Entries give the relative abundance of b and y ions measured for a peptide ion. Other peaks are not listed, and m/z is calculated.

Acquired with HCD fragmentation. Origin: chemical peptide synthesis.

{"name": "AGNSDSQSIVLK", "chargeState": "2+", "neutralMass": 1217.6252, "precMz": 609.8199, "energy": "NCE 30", "data": [[129.066, 230, "b2"], [147.113, 520, "y1"], [243.109, 350, "b3"], [260.197, 670, "y2"], [330.141, 200, "b4"], [359.265, 620, "y3"], [387.740, 20, "y7(2+)"], [445.168, 120, "b5"], [472.349, 140, "y4"], [488.769, 30, "y9(2+)"], [532.200, 50, "b6"], [545.791, 70, "y10(2+)"], [559.381, 460, "y5"], [574.301, 30, "y11(2+)"], [660.258, 30, "b7"], [687.440, 290, "y6"], [747.290, 30, "b8"], [774.472, 1000, "y7"], [860.374, 30, "b9"], [889.499, 930, "y8"], [976.531, 850, "y9"], [1072.527, 20, "b11"], [1090.574, 110, "y10"], [1147.595, 70, "y11"]]}

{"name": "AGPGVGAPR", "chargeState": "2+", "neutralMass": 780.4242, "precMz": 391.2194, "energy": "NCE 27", "data": [[129.066, 30, "b2"], [175.119, 10, "y1"], [226.119, 10, "b3"], [272.172, 40, "y2"], [283.140, 80, "b4"], [327.190, 1000, "y7(2+)"], [343.209, 40, "y3"], [355.701, 80, "y8(2+)"], [382.208, 100, "b5"], [400.230, 680, "y4"], [499.299, 190, "y5"], [556.320, 450, "y6"], [653.373, 70, "y7"], [710.394, 20, "y8"]]}

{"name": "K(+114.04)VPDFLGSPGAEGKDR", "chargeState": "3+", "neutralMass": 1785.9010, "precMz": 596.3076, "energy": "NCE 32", "data": [[175.119, 200, "y1"], [290.146, 30, "y2"], [338.175, 30, "y6(2+)"], [342.214, 300, "b2"], [366.685, 30, "y7(2+)"], [407.727, 20, "b6(2+)"], [415.212, 600, "y8(2+)"], [458.728, 60, "y9(2+)"], [475.262, 210, "y4"], [487.239, 60, "y10(2+)"], [543.781, 50, "y11(2+)"], [554.293, 30, "b4"], [604.305, 120, "y5"], [617.315, 210, "y12(2+)"], [674.828, 90, "y13(2+)"], [675.342, 150, "y6"], [701.362, 180, "b5"], [723.355, 770, "y14(2+)"], [732.363, 310, "y7"], [772.889, 30, "y15(2+)"], [814.446, 50, "b6"], [829.416, 1000, "y8"], [871.467, 70, "b7"], [916.448, 200, "y9"], [958.499, 60, "b8"], [973.470, 670, "y10"], [1086.554, 160, "y11"], [1233.622, 60, "y12"], [1348.649, 40, "y13"]]}

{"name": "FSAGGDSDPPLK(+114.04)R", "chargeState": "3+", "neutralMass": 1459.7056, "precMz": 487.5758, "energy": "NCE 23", "data": [[175.119, 30, "y1"], [235.108, 130, "b2"], [314.200, 40, "y4(2+)"], [362.727, 1000, "y5(2+)"], [363.166, 10, "b4"], [417.257, 30, "y2"], [420.240, 10, "y6(2+)"], [463.756, 20, "y7(2+)"], [521.270, 10, "y8(2+)"], [530.341, 40, "y3"], [535.215, 50, "b6"], [549.781, 40, "y9(2+)"], [578.291, 150, "y10(2+)"], [613.810, 400, "y11(2+)"], [622.247, 20, "b7"], [627.394, 270, "y4"], [657.326, 240, "y12(2+)"], [724.446, 310, "y5"], [737.274, 300, "b8"], [839.473, 20, "y6"], [926.505, 10, "y7"]]}

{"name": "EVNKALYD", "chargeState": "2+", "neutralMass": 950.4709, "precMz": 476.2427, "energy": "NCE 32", "data": [[134.045, 946, "y1"], [229.118, 162, "b2"], [297.108, 1000, "y2"], [410.192, 27, "y3"], [471.256, 108, "b4"], [542.293, 284, "b5"], [655.377, 351, "b6"], [723.367, 459, "y6"]]}

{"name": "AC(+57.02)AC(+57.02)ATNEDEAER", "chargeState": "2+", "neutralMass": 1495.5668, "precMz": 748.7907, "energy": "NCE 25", "data": [[175.119, 250, "y1"], [232.075, 850, "b2"], [303.112, 630, "b3"], [304.162, 60, "y2"], [375.199, 190, "y3"], [463.143, 260, "b4"], [504.241, 60, "y4"], [534.180, 310, "b5"], [597.738, 100, "y10(2+)"], [619.268, 260, "y5"], [633.257, 270, "y11(2+)"], [635.228, 70, "b6"], [713.272, 200, "y12(2+)"], [862.354, 490, "y7"], [963.401, 1000, "y8"], [1034.438, 960, "y9"], [1194.469, 660, "y10"], [1265.506, 840, "y11"]]}

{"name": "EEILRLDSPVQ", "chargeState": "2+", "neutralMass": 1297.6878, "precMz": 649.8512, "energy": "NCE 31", "data": [[147.076, 1000, "y1"], [259.092, 160, "b2"], [343.198, 250, "y3"], [372.177, 40, "b3"], [430.230, 80, "y4"], [478.756, 40, "b8(2+)"], [527.282, 70, "b9(2+)"], [576.817, 10, "b10(2+)"], [641.362, 90, "b5"], [754.446, 30, "b6"], [814.442, 80, "y7"], [869.473, 230, "b7"], [927.526, 90, "y8"], [956.505, 390, "b8"], [1040.610, 90, "y9"], [1152.626, 590, "b10"], [1169.652, 10, "y10"]]}

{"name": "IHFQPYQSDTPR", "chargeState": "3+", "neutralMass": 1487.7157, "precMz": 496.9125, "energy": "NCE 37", "data": [[175.119, 140, "y1"], [251.150, 560, "b2"], [263.642, 40, "b4(2+)"], [272.172, 210, "y2"], [312.169, 70, "b5(2+)"], [373.219, 570, "y3"], [398.219, 480, "b3"], [488.246, 160, "y4"], [526.277, 1000, "b4"], [575.278, 790, "y5"], [623.330, 120, "b5"], [688.323, 20, "y11(2+)"], [703.337, 580, "y6"], [786.393, 50, "b6"], [866.400, 60, "y7"], [963.453, 10, "y8"]]}

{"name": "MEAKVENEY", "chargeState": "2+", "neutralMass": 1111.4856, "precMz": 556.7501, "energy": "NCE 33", "data": [[182.081, 1000, "y1"], [261.090, 660, "b2"], [311.124, 30, "y2"], [332.127, 180, "b3"], [401.692, 40, "b7(2+)"], [425.167, 40, "y3"], [460.222, 110, "b4"], [466.213, 40, "b8(2+)"], [554.209, 40, "y4"], [559.291, 240, "b5"], [688.333, 280, "b6"], [781.373, 150, "y6"], [802.376, 270, "b7"], [852.410, 570, "y7"], [931.419, 200, "b8"], [981.452, 270, "y8"]]}

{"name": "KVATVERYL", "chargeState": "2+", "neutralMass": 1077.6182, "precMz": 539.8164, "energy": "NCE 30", "data": [[228.171, 120, "b2"], [299.208, 50, "b3"], [392.737, 20, "b7(2+)"], [400.255, 10, "b4"], [451.266, 40, "y3"], [474.269, 30, "b8(2+)"], [499.324, 10, "b5"], [580.309, 80, "y4"], [679.377, 100, "y5"], [780.425, 220, "y6"], [851.462, 1000, "y7"], [950.531, 400, "y8"]]}

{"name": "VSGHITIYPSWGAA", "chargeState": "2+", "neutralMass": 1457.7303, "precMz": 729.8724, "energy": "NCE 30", "data": [[161.092, 150, "y2"], [187.108, 40, "b2"], [218.114, 110, "y3"], [381.188, 190, "b4"], [404.193, 220, "y4"], [436.237, 40, "b8(2+)"], [484.764, 40, "b9(2+)"], [491.225, 30, "y5"], [494.272, 310, "b5"], [528.280, 30, "b10(2+)"], [588.278, 500, "y6"], [595.320, 260, "b6"], [621.319, 40, "b11(2+)"], [649.830, 100, "b12(2+)"], [685.349, 60, "b13(2+)"], [708.404, 640, "b7"], [751.341, 190, "y7"], [871.467, 1000, "b8"], [968.520, 40, "b9"], [1055.552, 270, "b10"], [1241.631, 80, "b11"], [1298.653, 40, "b12"]]}